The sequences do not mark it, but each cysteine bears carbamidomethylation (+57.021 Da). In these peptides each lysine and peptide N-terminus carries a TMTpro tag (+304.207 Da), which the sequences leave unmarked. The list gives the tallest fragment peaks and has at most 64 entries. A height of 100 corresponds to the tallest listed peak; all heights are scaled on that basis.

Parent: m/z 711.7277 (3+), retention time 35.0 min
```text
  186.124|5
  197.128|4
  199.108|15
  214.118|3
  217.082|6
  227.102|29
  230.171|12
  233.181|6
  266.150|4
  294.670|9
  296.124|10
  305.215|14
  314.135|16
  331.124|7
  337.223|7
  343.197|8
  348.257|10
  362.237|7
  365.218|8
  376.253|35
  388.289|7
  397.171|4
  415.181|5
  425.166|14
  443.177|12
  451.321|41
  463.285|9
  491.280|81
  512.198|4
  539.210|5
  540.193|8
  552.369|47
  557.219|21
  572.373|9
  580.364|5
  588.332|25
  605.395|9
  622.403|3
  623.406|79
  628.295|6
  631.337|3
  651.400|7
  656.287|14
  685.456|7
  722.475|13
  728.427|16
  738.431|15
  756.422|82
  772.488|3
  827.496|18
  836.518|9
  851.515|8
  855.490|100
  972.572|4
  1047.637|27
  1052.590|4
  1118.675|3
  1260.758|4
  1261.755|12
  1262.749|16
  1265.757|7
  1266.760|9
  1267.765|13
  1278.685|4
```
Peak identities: 451.321 (y1), 552.369 (y2), 623.406 (y3), 722.475 (y4), 836.518 (y5), 1052.590 (y7), 1278.685 (y9), 362.237 (b1), 491.280 (b2), 588.332 (b3), 756.422 (b5), 855.490 (b6), 605.395 (y3-H2O), 631.337 (y9-NH3(2+)), 463.285 (a2), 728.427 (a5), 827.496 (a6), 186.124 (internal-NV-CO), 197.128 (internal-VP), 199.108 (internal-EP-CO), 214.118 (internal-NV), 217.082 (internal-ES), 227.102 (internal-EP), 266.150 (internal-PPA), 296.124 (internal-PES-H2O), 314.135 (internal-PES), 331.124 (internal-SEN), 365.218 (internal-PPAV), 443.177 (internal-PESE), 557.219 (internal-PESEN), 656.287 (internal-PESENV), 305.215 (cleaved tag)
Best match: GEPPAVPESENVATK
Conf.: confident, 99%
Theoretical neutral mass: 2132.1610 Da; Error: +0.1 ppm; Order taken from the database: P4-A5, P7-E8, S9-E10

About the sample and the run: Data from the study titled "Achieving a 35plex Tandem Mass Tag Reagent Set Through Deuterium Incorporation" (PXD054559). The sample material stems from Homo sapiens. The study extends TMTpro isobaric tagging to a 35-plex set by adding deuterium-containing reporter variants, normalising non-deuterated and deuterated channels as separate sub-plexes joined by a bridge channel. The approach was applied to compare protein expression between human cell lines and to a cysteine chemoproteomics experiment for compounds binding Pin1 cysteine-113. Recorded for this sample: material: cells. Proteins were proteolysed with trypsin. For these spectra the fragmentation method was HCD.